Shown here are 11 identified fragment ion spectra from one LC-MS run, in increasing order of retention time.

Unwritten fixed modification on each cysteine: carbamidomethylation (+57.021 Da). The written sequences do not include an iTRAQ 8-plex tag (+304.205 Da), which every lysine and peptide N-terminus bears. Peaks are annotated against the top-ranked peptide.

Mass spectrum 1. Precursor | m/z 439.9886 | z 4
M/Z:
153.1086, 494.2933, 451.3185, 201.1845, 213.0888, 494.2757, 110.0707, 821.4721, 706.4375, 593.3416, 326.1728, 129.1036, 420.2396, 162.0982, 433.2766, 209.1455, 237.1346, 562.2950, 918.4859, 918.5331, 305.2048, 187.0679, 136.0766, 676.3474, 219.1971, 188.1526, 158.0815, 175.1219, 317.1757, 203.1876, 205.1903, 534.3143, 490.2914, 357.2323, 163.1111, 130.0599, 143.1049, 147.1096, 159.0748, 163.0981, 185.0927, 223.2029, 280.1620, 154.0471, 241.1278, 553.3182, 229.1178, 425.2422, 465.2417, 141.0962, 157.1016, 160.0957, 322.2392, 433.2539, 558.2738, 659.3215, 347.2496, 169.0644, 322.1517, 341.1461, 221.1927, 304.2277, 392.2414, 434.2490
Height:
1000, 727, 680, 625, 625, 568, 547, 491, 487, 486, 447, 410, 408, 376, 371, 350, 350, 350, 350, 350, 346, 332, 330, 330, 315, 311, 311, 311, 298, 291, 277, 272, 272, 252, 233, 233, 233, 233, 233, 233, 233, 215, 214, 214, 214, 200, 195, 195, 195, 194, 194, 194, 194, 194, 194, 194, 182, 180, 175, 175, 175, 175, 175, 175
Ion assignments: imm. H (110.0707), y1 (175.1219), y2 (322.1517), b1 (433.2766), b2 (490.2914), y4 (558.2738), b4-17 (659.3215), b4 (676.3474)
Match: QGEGVPDLVHVM[Oxidation]R (prob. 90%)

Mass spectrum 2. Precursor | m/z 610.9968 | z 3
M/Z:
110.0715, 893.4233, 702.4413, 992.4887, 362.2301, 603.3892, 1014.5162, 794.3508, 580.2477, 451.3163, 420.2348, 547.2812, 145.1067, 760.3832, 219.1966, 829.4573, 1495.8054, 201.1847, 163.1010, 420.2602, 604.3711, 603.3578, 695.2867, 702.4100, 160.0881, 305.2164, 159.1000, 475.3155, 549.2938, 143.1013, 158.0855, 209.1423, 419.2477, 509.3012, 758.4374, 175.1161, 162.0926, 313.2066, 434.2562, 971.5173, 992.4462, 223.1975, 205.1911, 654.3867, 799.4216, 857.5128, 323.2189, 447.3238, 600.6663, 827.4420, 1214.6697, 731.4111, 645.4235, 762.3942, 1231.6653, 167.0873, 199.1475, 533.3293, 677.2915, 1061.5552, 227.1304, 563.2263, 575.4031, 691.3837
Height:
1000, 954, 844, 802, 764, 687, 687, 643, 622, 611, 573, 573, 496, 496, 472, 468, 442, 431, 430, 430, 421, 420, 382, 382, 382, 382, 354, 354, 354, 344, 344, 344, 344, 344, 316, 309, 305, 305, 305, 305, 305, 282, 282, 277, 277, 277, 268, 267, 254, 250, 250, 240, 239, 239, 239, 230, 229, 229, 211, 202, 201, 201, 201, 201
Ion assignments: imm. H (110.0715), y1 (175.1161), b1 (362.2301), b5^2+ (420.2602), a2 (447.3238), b2 (475.3155), y5-17 (563.2263), y5 (580.2477), y6 (695.2867), b4 (702.4413), y7 (794.3508), y8 (893.4233), y9 (992.4887)
Match: GLQVHVVVDACSSR (prob. 99%)

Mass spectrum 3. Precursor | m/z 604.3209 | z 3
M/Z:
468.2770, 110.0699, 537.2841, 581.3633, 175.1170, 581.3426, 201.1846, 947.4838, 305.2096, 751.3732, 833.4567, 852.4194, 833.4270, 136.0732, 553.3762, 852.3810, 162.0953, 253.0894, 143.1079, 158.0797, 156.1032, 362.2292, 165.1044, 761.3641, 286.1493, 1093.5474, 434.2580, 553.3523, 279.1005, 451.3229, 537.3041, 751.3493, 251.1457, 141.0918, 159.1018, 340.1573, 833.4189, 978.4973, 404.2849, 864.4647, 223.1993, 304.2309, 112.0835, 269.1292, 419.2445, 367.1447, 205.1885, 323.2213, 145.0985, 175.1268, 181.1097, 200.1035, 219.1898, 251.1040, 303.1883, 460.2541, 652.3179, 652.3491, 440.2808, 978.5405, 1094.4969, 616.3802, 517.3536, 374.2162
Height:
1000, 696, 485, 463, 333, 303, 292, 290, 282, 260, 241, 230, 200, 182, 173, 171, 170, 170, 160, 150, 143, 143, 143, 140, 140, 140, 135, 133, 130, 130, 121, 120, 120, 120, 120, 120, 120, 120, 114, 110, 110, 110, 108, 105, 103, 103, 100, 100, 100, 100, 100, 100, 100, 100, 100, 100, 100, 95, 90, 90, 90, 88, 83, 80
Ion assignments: imm. H (110.0699), imm. Y (136.0732), y1 (175.1170), int(AQ) (200.1035), int(DY-28) (251.1040), int(DY) (279.1005), y2-17 (286.1493), y3 (374.2162), a1 (440.2808), b1 (468.2770), y4 (537.2841), b2 (581.3633), y5 (652.3179), y6 (751.3732), b4 (833.4567), y7 (864.4647), b5 (947.4838), y8 (978.4973), y9 (1093.5474)
Match: YLHDNIVDYAQR (prob. 99%)

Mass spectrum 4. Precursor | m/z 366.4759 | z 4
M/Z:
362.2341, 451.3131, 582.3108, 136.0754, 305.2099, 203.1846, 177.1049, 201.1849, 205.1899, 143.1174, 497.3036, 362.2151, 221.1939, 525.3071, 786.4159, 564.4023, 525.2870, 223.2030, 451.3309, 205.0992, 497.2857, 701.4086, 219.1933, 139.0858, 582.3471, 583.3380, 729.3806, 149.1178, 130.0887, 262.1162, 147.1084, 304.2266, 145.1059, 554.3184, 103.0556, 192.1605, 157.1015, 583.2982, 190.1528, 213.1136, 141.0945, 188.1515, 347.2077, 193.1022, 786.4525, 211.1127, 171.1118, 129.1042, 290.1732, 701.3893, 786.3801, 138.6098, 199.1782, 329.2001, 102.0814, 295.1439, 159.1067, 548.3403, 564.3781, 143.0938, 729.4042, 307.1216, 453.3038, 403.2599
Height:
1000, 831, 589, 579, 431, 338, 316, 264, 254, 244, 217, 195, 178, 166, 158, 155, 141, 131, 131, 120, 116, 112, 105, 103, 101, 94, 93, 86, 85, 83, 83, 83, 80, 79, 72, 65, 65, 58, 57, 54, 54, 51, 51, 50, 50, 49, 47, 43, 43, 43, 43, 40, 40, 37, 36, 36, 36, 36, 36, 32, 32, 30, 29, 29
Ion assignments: imm. Y (136.0754), int(GL-28) (143.1174), int(GL) (171.1118), int(GF) (205.0992), int(GFG) (262.1162), intact tag (305.2099), precursor-17^4+ (362.2151), b1 (362.2341), y1 (451.3131), a2 (497.3036), b2 (525.3071), a3 (554.3184), y2 (564.4023), b3 (582.3108), a4 (701.3893), b4 (729.3806), b5 (786.4159)
Match: GYGFGLIK (prob. 99%)

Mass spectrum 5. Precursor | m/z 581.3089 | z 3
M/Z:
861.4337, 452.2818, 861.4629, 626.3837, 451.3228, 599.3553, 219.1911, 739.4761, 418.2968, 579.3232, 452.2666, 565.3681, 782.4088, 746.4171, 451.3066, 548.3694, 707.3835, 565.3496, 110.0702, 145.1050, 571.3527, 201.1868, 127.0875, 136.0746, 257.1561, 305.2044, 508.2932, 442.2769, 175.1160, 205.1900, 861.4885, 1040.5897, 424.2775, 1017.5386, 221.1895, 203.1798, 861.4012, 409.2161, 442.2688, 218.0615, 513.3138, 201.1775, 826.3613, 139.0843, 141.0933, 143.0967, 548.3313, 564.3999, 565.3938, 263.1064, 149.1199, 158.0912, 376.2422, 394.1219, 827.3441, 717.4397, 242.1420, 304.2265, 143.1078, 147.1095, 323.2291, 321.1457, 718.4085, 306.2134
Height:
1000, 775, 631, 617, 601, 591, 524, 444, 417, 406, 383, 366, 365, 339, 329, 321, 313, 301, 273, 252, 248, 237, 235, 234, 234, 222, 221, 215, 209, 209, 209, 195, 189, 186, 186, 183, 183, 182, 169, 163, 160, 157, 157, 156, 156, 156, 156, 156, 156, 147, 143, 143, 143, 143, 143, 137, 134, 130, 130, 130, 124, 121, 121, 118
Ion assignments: y1 (451.3228), b1 (452.2818), y2-17 (548.3313), y2 (565.3681), a2 (571.3527), b2 (599.3553), y3-18 (707.3835), b3 (746.4171), y4 (782.4088), b4 (861.4337), b6 (1017.5386)
Match: FFFDVGCNK (prob. 99%)

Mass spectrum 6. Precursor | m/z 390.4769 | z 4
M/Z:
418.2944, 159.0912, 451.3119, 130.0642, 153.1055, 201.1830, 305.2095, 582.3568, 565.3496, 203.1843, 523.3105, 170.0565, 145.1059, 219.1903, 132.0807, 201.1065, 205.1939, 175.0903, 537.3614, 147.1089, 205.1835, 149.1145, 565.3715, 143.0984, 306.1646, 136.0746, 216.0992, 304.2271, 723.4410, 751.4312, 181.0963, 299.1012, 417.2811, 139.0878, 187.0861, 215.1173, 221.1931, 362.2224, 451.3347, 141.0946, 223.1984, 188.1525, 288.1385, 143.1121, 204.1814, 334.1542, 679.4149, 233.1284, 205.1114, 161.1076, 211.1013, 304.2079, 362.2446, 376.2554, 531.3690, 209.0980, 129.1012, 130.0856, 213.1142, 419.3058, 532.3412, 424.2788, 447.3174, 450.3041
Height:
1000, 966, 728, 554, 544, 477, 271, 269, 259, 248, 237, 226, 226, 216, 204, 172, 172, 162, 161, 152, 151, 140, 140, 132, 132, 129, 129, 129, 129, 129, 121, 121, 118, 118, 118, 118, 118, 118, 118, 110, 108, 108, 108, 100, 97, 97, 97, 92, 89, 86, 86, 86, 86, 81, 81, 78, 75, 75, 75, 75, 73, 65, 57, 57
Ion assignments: imm. W (159.0912), intact tag (305.2095), b1 (418.2944), y1 (451.3119), a2 (537.3614), b2 (565.3715), y2 (582.3568), y3 (679.4149), a3 (723.4410), b3 (751.4312)
Match: LFWEPMK (prob. 99%)

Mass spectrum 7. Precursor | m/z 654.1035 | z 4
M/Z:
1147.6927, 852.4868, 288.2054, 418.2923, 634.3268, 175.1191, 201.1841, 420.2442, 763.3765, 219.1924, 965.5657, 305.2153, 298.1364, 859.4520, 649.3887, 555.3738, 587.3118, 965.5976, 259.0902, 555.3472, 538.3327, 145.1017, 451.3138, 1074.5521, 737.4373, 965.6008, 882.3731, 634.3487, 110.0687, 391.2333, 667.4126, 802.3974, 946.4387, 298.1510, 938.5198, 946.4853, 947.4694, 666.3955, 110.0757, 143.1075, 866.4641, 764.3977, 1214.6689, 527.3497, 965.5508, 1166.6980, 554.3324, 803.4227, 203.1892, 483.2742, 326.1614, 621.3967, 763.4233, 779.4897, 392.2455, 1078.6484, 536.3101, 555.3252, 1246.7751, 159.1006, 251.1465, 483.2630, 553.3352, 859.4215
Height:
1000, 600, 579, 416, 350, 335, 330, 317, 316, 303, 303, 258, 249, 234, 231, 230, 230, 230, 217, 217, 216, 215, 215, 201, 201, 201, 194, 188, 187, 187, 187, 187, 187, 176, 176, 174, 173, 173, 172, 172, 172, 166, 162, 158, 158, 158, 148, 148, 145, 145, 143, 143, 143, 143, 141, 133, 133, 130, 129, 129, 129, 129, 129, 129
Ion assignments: imm. H (110.0687), y1 (175.1191), y2 (288.2054), int(PEA) (298.1364), b4^2+ (391.2333), b1 (418.2923), y4-17 (483.2630), a2 (527.3497), b2 (555.3472), y5 (587.3118), b4-18 (763.4233), y7 (802.3974), b5 (852.4868), y8 (859.4215), y9 (946.4387), b6 (965.5657), b7 (1078.6484), b8-18 (1147.6927)
Match: LHPEALISVFQQSGSQSPDLR (prob. 99%)

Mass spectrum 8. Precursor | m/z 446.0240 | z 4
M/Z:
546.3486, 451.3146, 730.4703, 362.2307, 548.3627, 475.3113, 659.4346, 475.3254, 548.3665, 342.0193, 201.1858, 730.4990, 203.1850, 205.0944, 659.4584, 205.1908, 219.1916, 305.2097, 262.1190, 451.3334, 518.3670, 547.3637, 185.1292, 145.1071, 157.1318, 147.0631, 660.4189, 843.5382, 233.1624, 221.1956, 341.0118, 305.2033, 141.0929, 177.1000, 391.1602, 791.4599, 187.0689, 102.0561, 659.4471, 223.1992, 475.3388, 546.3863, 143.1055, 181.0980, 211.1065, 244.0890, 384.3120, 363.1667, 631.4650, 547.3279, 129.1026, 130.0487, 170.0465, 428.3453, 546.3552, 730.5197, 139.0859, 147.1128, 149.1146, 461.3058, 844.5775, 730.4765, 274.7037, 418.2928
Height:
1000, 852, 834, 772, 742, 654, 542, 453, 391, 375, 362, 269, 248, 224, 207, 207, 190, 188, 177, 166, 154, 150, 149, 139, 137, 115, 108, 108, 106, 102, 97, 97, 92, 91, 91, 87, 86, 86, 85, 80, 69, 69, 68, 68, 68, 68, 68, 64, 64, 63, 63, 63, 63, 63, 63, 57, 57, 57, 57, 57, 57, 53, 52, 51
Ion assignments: int(GGE) (244.0890), int(FGG) (262.1190), intact tag (305.2097), b1 (362.2307), int(FGGE) (391.1602), y1 (451.3146), b2 (475.3113), a3 (518.3670), b3 (546.3552), y2 (548.3665), b4 (659.4346), b5 (730.4765), y5 (791.4599), b6 (843.5382)
Match: GLALALFGGEPK (prob. 99%)

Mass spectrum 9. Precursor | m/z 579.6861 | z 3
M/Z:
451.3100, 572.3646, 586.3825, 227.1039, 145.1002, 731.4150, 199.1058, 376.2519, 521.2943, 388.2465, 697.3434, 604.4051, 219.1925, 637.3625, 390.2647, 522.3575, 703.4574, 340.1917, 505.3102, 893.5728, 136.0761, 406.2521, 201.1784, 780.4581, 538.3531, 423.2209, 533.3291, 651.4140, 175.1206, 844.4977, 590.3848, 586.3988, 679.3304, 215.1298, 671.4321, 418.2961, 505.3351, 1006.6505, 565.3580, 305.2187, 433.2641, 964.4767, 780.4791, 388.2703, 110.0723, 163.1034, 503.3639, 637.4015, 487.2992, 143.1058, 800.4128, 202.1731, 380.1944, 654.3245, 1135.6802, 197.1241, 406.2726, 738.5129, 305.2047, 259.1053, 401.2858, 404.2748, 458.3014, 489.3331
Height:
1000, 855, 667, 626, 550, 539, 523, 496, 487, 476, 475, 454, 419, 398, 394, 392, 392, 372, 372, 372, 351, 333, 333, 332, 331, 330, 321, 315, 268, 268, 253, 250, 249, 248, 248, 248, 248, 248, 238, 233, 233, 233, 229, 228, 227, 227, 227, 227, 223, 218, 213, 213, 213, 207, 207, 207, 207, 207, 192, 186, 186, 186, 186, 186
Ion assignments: imm. H (110.0723), y1 (175.1206), y3 (401.2858), b2 (505.3351), y4 (538.3531), b4 (731.4150), y6 (780.4791), b5 (844.4977), y7 (893.5728), y8 (1006.6505), y9 (1135.6802)
Match: TVPELIELHLLR (prob. 90%)

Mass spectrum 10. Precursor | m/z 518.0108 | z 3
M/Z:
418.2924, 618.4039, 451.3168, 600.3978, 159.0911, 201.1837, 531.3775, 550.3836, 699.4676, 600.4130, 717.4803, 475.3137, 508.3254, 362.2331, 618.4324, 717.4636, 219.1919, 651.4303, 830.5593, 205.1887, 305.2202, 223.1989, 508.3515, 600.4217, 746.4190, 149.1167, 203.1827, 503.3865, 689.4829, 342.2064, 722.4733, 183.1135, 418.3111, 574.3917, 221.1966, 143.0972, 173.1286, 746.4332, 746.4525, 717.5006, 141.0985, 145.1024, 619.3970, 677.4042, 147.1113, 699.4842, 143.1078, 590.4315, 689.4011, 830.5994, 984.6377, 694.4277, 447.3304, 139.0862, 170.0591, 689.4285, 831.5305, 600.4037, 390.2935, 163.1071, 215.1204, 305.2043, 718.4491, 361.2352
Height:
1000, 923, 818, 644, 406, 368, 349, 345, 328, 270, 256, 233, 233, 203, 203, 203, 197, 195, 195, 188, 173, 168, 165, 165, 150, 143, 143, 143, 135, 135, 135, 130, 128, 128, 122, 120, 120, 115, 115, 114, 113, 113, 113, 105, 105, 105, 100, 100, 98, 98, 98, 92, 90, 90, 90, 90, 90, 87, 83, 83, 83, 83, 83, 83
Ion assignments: a1 (390.2935), b1 (418.2924), y1 (451.3168), a2 (503.3865), b2 (531.3775), y2 (550.3836), b3-18 (600.4037), b3 (618.4039), y3 (651.4303), a4 (689.4829), b4-18 (699.4676), b4 (717.4803), y4 (722.4733), b5 (830.5593), b7-18 (984.6377)
Match: LLSVLATVK (prob. 99%)

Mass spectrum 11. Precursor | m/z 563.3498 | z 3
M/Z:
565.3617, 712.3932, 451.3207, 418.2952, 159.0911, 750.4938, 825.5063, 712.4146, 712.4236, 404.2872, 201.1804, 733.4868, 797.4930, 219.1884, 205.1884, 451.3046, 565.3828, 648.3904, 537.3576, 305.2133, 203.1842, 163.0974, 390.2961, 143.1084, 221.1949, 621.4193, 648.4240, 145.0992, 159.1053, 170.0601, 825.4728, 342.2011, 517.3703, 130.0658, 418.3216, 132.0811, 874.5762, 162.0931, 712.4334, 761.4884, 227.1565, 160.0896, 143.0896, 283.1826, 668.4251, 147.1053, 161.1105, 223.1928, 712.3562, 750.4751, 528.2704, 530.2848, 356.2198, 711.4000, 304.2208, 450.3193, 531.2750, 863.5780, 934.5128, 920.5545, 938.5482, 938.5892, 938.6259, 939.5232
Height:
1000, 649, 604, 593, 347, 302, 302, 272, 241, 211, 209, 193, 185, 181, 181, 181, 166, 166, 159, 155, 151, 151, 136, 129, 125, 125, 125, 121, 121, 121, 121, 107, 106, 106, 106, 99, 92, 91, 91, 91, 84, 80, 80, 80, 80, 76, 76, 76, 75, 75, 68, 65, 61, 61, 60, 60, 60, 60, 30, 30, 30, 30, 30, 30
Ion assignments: imm. W (159.0911), intact tag (305.2133), a1 (390.2961), b1 (418.2952), y1 (451.3207), a2 (537.3576), b2 (565.3617), b3 (712.3932), y3 (750.4751), b4 (825.4728), y4 (863.5780), b5-18 (920.5545), b5 (938.5482)
Match: LFM[Oxidation]ILWLK (prob. 99%)

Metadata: This sample is of Felis catus origin. Conditions of this sample: time: 7 days post-infection. Protease: trypsin. Instrument: TripleTOF 5600.